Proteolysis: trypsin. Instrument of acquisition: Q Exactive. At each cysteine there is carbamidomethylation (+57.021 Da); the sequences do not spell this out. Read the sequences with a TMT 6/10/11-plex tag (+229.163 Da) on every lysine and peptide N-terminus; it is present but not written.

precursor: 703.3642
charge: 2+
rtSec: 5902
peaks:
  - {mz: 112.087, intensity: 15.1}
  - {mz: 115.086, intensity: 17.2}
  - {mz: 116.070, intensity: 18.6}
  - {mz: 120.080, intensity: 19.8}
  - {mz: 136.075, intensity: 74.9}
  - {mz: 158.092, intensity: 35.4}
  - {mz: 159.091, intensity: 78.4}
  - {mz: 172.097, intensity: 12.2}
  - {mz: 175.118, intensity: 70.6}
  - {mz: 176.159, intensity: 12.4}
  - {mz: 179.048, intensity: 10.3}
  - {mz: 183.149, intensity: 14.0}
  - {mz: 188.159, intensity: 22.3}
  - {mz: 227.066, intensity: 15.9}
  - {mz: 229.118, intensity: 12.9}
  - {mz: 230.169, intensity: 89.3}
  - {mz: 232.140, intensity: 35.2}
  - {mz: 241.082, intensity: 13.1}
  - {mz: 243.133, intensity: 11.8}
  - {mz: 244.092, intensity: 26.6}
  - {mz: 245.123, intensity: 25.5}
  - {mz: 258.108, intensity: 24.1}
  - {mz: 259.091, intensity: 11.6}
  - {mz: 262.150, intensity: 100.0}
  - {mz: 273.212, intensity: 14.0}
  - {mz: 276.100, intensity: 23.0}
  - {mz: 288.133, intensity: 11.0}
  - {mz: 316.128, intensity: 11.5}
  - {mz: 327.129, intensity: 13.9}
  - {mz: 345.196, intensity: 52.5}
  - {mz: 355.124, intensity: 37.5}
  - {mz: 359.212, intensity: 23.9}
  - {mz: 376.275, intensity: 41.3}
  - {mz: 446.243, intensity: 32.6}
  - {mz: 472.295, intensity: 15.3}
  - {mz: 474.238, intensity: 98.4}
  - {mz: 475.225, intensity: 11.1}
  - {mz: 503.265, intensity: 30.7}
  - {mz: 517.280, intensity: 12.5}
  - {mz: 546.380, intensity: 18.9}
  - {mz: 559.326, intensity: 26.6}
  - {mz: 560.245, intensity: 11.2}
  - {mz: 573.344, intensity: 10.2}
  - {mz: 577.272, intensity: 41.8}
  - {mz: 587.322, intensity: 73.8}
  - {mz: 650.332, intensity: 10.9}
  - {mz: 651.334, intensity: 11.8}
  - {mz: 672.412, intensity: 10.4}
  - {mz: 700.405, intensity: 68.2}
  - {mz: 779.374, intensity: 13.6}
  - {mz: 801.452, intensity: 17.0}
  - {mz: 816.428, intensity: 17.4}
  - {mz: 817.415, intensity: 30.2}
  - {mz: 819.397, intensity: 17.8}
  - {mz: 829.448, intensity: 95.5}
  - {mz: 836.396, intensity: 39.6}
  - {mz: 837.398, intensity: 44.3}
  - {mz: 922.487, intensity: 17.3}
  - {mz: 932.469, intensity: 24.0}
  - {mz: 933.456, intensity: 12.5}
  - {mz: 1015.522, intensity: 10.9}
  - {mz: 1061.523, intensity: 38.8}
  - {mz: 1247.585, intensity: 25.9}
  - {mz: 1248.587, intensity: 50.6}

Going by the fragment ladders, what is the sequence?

Precursor neutral mass is 1404.714 Da (m/z 703.3642, charge state 2+).

Start at 19.018 (water plus a proton) and follow the y series from the C-terminus:
y1 175.118: +156.100 = R
y2 262.150: +87.032 = S
y4 577.272: +315.122 = perhaps E + W (order unknown)
y6 819.397: +242.125 = perhaps E + L/I (order unknown)
y8 1061.523: +242.126 = perhaps E + L/I (order unknown)
Subtracting the last y ion from MH+: 344.20 = D with the terminal +229.16

Here is the b series, read from the N-terminus and starting from a proton (1.007):
b1 345.196: +344.189 = D with the terminal +229.16
b2 474.238: +129.042 = E
b3 587.322: +113.084 = L/I
b4 700.405: +113.083 = L/I
b5 829.448: +129.043 = E
b6 1015.522: +186.074 = W
The gap from the last b ion to the whole peptide (MH+, less water) is 372.19, which corresponds to an unassigned stretch

From b 1015.522, y 262.150 and the neutral mass: 129.06 = E

DEILEWESR, calculated mass 1404.709 Da, is the peptide that was matched. The mass differences alone cannot distinguish L from I.

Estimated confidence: confident
Ion assignments:
262.15,y2
474.24,b2
829.45,b5
230.17,whole tag
159.09,W immonium
587.32,b3
175.12,y1
700.41,b4
345.20,b1
577.27,y4
1061.52,y8
158.09,y1-NH3
446.24,a2
559.33,a3
245.12,y2-NH3
819.40,y6
801.45,a5
112.09,R-NH3 immonium
243.13,EI internal
316.13,EW internal
560.25,y4-NH3
288.13,EW-CO internal
1015.52,b6
672.41,a4